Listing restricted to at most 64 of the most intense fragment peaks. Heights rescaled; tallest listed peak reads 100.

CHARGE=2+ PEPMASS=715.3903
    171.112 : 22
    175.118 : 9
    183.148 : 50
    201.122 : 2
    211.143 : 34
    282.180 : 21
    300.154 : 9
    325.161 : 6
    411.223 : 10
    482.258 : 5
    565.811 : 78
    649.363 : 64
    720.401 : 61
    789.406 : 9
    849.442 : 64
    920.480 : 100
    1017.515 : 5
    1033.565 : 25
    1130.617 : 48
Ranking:
* LGEPLAEAPTYLR | 0.99
Formula: C65H104N16O20
Stretches of unproven order: L1-G2, P9-L12
Marked peaks: b2 at 171.112, y1 at 175.118, int(PL-CO) at 183.148, int(PL) at 211.143, int(PLA) at 282.180, b3 at 300.154, int(EPLA) at 411.223, int(PLAEA) at 482.258, y10 2+ at 565.811, y5 at 649.363, y6 at 720.401, y7 at 849.442, y8 at 920.480, y9 at 1033.565, y10 at 1130.617

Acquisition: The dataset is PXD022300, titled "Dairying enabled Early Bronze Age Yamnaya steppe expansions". Conditions of this sample: organism: Homo sapiens; material: dental calculus (ancient). The digestion used trypsin. Instrument for these spectra: Q Exactive HF.